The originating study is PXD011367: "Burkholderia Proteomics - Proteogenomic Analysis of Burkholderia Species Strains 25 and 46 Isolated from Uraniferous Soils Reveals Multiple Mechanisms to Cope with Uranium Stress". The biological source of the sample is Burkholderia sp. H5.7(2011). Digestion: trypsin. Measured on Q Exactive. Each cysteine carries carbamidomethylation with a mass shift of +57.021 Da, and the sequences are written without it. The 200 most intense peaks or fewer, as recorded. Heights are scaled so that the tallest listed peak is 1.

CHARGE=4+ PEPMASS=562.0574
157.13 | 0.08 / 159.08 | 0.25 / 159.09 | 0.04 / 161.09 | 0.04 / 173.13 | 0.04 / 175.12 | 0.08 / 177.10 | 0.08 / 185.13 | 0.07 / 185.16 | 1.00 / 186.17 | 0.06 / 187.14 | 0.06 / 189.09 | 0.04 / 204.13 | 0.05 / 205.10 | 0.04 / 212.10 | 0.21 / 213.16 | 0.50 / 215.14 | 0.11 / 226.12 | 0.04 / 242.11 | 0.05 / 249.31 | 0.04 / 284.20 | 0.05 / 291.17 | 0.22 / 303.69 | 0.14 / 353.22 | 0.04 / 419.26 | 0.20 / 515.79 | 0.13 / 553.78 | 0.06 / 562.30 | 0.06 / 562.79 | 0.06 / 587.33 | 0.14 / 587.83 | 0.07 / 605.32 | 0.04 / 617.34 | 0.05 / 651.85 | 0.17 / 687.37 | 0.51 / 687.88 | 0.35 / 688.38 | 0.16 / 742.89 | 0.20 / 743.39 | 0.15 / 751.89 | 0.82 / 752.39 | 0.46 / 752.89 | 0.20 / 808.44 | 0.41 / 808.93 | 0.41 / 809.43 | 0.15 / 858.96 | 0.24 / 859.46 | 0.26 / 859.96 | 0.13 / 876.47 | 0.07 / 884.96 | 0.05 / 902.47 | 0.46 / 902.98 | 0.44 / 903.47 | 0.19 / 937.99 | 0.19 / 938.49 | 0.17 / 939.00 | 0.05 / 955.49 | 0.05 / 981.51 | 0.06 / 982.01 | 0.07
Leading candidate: VLASASTLEAEVRAELADKSGK
Probability correct: 0.99
Modified residues: none | Molecular formula: C95H165N27O35 | Share of listed intensity explained: 87% | Measured neutral mass: 2244.200 Da | Stretches of unproven order: V1-L2, V12-L16, A17-D18, G21-K22
Peak identities: 157.13 internal LA-CO | 159.08 internal AS | 161.09 internal ST-CO | 185.13 internal LA | 185.16 a2 | 186.17 a2 M+1 | 187.14 internal TL-CO | 189.09 internal ST | 204.13 y2 | 213.16 b2 | 215.14 internal TL | 284.20 b3 | 291.17 y3 | 353.22 b4-H2O | 419.26 y4 | 587.33 y11²⁺ | 605.32 y6 | 651.85 y12²⁺ | 687.37 y13²⁺ | 687.88 y13²⁺ M+1 | 688.38 y13²⁺ M+2 | 742.89 y14-H2O²⁺ | 743.39 y14-H2O²⁺ M+1 | 751.89 y14²⁺ | 752.39 y14²⁺ M+1 | 752.89 y14²⁺ M+2 | 808.44 y15²⁺ | 808.93 y15²⁺ M+1 | 809.43 y15²⁺ M+2 | 858.96 y16²⁺ | 859.46 y16²⁺ M+1 | 859.96 y16²⁺ M+2 | 902.47 y17²⁺ | 902.98 y17²⁺ M+1 | 903.47 y17²⁺ M+2 | 937.99 y18²⁺ | 938.49 y18²⁺ M+1 | 939.00 y18²⁺ M+2 | 981.51 y19²⁺ | 982.01 y19²⁺ M+1